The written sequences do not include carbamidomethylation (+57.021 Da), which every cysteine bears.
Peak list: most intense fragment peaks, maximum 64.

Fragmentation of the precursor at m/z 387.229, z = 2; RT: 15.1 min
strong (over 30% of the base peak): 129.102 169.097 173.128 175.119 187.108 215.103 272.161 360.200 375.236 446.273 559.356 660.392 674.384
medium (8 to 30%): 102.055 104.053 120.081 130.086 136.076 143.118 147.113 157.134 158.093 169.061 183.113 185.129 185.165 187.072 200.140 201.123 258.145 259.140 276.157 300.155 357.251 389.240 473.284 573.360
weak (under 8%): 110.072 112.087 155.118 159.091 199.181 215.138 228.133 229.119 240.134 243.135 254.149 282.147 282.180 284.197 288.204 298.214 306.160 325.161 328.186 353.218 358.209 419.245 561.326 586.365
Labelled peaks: 175.119 y1 +R; 375.236 y3 +VT; 446.273 y4 +A; 559.356 y5 +L; 674.384 y6 +D; 215.103 b2 +VD; 328.186 b3 +L; 158.093 y1-17; 259.140 y2-17; 358.209 y3-17; 187.108 a2; 157.134 int. LA-28; 173.128 int. VT-28; 183.113 int. VT-18; 185.129 int. LA; 201.123 int. VT; 229.119 int. DL; 254.149 int. AVT-18; 272.161 int. AVT; 284.197 int. LAV; 300.155 int. DLA; 112.087 imm. R-17
Assignment: VDLAVTR
Reliability: likely
Observed mass: 772.443 Da

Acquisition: Organism: Homo sapiens. Recorded for this sample: strain: HEK293T; material: cell lysate; genotype: transient expression of GFP; treatment: GFP bait (control); medium: DMEM with 10% fetal bovine serum; extract: GFP-Trap pulldown. Enzyme: trypsin. How were the spectra acquired? On Orbitrap Fusion Lumos, using HCD.